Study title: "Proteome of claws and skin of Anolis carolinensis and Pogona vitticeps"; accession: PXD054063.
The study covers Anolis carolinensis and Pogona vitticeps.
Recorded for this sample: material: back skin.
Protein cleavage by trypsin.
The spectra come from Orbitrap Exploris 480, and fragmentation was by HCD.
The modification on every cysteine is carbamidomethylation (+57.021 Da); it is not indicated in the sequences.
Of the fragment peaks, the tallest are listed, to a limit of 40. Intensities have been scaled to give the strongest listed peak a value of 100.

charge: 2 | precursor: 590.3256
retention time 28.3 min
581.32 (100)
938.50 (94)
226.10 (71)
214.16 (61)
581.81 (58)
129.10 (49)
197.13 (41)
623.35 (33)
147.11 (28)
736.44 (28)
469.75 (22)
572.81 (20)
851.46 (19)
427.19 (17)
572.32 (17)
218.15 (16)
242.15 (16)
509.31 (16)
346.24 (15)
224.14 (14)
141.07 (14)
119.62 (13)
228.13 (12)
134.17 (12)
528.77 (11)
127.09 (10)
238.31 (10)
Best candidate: QLSDLNYKAK
Match confidence: secure, 99%
Precursor mass error: +6.0 ppm | Matched intensity: 73% | Bond coverage: 8 of 9 | Precursor neutral mass: 1178.637 Da
Annotation:
581.32 prec-H2O++
938.50 y8
214.16 a2
581.81 prec-NH3++
129.10 y1-H2O
623.35 y5
147.11 y1
736.44 y6
469.75 y8++
851.46 y7
427.19 b4-NH3
218.15 y2
242.15 b2
509.31 y4
346.24 y3
224.14 b2-H2O
228.13 internal-LN